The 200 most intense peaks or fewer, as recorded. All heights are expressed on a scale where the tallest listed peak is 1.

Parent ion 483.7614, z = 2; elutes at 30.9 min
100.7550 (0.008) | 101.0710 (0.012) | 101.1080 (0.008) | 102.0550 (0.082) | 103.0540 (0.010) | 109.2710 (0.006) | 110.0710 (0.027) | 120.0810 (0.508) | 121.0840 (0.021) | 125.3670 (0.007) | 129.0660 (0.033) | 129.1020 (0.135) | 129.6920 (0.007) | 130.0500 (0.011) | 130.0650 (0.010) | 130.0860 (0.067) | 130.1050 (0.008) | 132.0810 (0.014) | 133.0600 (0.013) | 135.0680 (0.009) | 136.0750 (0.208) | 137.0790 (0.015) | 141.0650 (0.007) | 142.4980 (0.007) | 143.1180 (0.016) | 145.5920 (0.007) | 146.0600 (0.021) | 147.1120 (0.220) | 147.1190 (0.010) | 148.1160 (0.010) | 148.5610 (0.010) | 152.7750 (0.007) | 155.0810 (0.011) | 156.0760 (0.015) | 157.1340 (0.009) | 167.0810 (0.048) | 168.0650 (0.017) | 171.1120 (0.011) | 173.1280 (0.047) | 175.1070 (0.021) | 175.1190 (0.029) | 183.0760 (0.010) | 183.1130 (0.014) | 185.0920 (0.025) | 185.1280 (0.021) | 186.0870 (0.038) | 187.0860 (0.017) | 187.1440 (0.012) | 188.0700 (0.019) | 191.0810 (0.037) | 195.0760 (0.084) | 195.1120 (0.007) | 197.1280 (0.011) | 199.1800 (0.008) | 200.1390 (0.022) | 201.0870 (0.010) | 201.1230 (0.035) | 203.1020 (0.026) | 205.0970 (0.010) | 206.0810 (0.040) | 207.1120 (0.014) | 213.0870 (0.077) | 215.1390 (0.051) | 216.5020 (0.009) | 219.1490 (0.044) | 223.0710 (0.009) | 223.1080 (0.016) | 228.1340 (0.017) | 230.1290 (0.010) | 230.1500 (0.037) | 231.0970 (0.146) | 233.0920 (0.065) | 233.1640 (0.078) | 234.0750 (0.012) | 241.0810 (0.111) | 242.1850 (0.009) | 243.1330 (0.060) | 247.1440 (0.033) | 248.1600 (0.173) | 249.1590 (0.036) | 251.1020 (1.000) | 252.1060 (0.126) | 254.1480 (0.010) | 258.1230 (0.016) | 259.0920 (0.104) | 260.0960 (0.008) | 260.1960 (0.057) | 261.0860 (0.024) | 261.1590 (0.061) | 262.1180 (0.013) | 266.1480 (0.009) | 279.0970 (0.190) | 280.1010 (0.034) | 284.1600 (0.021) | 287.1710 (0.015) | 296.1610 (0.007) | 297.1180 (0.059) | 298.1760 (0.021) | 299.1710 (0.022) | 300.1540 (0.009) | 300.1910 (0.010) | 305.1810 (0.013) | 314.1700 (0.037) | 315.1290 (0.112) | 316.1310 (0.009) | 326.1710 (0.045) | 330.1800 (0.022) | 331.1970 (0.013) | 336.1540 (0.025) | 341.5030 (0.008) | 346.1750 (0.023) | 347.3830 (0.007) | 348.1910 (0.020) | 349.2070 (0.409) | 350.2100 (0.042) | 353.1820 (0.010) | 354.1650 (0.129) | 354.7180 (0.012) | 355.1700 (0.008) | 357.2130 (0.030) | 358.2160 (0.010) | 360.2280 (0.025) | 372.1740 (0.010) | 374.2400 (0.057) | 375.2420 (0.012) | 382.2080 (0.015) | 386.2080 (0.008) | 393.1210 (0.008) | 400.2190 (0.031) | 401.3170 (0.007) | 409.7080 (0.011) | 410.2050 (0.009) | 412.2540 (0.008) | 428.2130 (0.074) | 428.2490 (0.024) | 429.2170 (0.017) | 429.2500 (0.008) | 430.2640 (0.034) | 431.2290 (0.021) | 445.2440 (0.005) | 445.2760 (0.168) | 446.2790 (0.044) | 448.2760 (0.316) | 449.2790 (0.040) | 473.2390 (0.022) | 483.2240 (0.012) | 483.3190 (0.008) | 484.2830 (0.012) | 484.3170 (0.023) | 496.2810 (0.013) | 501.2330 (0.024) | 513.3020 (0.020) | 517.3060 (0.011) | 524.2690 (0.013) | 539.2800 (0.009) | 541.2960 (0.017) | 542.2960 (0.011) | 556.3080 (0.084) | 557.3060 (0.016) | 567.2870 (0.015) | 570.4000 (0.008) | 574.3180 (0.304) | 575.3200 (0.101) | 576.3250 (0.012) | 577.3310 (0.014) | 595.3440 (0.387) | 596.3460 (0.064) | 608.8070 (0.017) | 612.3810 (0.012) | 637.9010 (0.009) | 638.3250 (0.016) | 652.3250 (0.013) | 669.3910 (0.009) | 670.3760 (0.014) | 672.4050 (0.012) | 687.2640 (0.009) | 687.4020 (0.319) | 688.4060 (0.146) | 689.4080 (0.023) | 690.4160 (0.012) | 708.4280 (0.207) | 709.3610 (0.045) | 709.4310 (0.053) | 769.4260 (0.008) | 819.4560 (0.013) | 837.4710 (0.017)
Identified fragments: imm K at 101.1080, a1 at 102.0550, imm F at 120.0810, imm F isotope at 121.0840, y1-H2O at 129.1020, y1-NH3 at 130.0860, y1 at 147.1120, y1 isotope at 148.1160, y2-H2O at 230.1500, a2 at 231.0970, b2-H2O at 241.0810, y2 at 248.1600, b2 at 259.0920, b2 isotope at 260.0960, y5²⁺ at 298.1760, int(FVT-H2O) at 330.1800, y3-H2O at 331.1970, int(FVT) at 348.1910, y3 at 349.2070, y3 isotope at 350.2100, b3-H2O at 354.1650, y6²⁺ at 354.7180, b3-H2O isotope at 355.1700, int(LFV) at 360.2280, b3 at 372.1740, y4-H2O at 430.2640, y4 at 448.2760, y4 isotope at 449.2790, b4-H2O at 501.2330, y5-H2O at 577.3310, y5 at 595.3440, y5 isotope at 596.3460, y6 at 708.4280, y6 isotope at 709.4310, y7-H2O at 819.4560, y7 at 837.4710
Rank 1: EELFVTTK
Conf.: 99%
Other possibilities: n/a
Modified residues: none
Elemental formula: C44H71N9O15
Theoretical neutral mass: 965.5070 Da
Protein: Aldo-keto reductase Rv2971 (Rv2971, P9WQA5)
Location: 75-82
Species: Mycobacterium tuberculosis
Order not shown by the fragments: none
Probable co-eluting peptide: DYIEANLK [z=2] - y2 at 260.1960, b2 at 279.0970, y3 at 374.2400, y4 at 445.2760, y5 at 574.3180, y6 at 687.4020

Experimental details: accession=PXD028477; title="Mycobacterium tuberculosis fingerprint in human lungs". Species in the dataset: Homo sapiens and Mycobacterium tuberculosis H37Rv. Sample conditions: material: exhaled breath condensate; extract: total protein, trypsin digest. Digested with trypsin. The mass spectrometer was Q Exactive HF-X.